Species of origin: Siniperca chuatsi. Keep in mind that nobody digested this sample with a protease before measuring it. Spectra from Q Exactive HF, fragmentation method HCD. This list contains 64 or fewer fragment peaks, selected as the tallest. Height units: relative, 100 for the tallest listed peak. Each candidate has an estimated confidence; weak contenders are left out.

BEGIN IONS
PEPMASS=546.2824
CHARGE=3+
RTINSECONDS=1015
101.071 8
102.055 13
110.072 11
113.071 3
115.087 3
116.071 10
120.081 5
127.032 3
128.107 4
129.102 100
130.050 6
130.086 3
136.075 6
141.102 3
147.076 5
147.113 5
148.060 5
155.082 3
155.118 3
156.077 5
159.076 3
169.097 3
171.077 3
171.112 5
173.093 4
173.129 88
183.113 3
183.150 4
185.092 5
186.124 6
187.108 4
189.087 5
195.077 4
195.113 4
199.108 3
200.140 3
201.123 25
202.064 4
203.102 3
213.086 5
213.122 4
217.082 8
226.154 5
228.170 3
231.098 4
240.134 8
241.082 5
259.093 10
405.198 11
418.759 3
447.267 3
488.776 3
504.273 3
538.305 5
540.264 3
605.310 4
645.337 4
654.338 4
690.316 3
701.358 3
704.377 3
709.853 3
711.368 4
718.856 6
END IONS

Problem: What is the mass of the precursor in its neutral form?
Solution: It is 1635.825 Da, since (m/z − 1.00728) × 3 gives that value.

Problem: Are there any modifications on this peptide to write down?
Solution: No modification to report.

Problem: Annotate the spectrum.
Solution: 102.055 immonium E | 130.050 y(1)-H2O | 148.060 y(1) | 173.129 a(2) | 183.113 b(2)-H2O | 201.123 b(2) | 203.102 y(3)(2+) | 259.093 y(2)-H2O | 405.198 y(3) | 605.310 y(5) | 645.337 y(12)-H2O(2+) | 654.338 y(12)(2+) | 704.377 y(6) | 709.853 y(13)-H2O(2+) | 718.856 y(13)(2+)

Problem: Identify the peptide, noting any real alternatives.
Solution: TVETDTGKTVTVKEE
ID confidence: 99%
Could also be: nothing close

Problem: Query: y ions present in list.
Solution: y1, y3, y5, y6, y12 and y13.

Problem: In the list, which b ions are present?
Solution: b2.

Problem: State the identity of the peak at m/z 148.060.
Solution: m/z 148.060 represents y(1), namely the last residue (E), charge 1+.

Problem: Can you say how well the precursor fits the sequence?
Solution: Theory gives m/z 546.2807; the error is then +3.1 ppm.